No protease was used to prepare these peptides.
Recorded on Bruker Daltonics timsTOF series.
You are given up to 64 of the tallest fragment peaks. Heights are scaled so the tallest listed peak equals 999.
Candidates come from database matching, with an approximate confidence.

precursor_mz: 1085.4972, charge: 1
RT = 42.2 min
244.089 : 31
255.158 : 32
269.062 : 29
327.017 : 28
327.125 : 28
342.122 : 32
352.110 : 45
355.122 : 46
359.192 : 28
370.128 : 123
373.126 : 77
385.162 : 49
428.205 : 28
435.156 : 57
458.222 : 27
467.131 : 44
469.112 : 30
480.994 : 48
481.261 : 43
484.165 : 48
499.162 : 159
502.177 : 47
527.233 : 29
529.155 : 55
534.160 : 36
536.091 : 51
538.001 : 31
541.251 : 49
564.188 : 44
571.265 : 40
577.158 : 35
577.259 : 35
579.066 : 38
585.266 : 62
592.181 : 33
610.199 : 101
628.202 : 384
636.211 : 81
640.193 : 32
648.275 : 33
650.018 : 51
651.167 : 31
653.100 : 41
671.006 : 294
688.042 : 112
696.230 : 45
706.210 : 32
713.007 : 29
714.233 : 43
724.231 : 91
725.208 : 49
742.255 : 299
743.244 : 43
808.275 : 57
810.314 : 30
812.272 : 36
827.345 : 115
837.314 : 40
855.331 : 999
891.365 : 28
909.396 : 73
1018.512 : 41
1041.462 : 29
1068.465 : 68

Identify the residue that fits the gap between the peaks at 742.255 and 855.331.
The distance between the peaks is 113.076, which fits the residue mass of leucine or isoleucine (L/I), 113.084.

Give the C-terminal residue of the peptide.
Leucine or isoleucine, i.e. L/I.

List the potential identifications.
#1 [Gln->pyro-Glu]-QEEEENIVL (prob. 99%)

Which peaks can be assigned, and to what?
b7: 855.331
b5: 628.202
b6: 742.255
b4: 499.162
b3: 370.128
a7: 827.345
b5-18: 610.199
b6-18: 724.231
p-17: 1068.465
b6-17: 725.208
EEEN internal: 502.177
b7-18: 837.314
a3: 342.122
EN internal: 244.089

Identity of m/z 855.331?
You are looking at b7 at m/z 855.331, which corresponds to the first 7 residues (QEEEENI), charge 1+.

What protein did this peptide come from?
Golgin subfamily B member 1 (GOLGB1, Q14789), residues 2419 to 2427.

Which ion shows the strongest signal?
The peak at m/z 855.331 comes from b7, that is, the first 7 residues (QEEEENI), charge 1+.

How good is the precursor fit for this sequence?
The theoretical m/z is 1085.4997, which gives an error of -2.3 ppm.